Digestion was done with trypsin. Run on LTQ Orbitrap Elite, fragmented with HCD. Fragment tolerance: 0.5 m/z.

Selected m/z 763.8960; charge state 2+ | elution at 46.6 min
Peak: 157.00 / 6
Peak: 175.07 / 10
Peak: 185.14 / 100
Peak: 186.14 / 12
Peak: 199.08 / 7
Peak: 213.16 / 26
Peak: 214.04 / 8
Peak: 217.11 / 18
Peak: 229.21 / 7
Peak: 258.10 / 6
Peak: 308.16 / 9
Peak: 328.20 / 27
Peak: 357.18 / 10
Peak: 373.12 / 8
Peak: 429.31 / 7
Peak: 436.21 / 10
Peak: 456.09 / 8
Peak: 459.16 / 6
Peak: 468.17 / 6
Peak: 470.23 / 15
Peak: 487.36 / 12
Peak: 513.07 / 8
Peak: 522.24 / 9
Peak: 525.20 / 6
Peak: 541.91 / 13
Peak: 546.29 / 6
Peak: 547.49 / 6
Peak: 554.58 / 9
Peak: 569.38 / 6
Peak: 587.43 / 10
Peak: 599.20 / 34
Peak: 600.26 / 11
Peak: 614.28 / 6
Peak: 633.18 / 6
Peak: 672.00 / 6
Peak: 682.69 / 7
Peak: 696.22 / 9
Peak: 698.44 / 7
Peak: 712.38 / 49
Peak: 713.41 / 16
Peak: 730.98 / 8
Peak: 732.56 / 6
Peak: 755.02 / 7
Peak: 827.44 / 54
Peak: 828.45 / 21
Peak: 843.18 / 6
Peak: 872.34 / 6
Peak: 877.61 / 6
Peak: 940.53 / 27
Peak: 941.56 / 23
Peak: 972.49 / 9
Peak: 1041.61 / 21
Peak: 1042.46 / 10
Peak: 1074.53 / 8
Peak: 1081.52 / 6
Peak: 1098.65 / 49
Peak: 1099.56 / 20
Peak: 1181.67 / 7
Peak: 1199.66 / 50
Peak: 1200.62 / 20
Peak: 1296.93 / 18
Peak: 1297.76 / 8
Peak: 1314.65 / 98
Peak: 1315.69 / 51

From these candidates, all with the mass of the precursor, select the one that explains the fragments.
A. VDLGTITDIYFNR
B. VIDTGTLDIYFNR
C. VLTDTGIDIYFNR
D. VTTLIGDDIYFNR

It is B, VIDTGTLDIYFNR. Matched b and y ions per candidate: 9 for A, 14 for B, 11 for C and 5 for D.

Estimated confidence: 0.99
Annotation: y1 +R (175.07) | y3 +FN (436.21) | y4 +Y (599.20) | y5 +I (712.38) | y6 +D (827.44) | y7 +L (940.53) | y8 +T (1041.61) | y9 +G (1098.65) | y10 +T (1199.66) | y11 +D (1314.65) | b2 +VI (213.16) | b3 +D (328.20) | b4 +T (429.31) | b6 +GT (587.43) | y9-NH3 (1081.52) | y10-H2O (1181.67) | b5-H2O (468.17) | b6-H2O (569.38) | a2 (185.14) | precursor-H2O^2 (755.02) | y4 M+1 (600.26) | y5 M+1 (713.41) | y6 M+1 (828.45) | y8 M+1 (1042.46) | y9 M+1 (1099.56) | y10 M+1 (1200.62) | y11 M+1 (1315.69)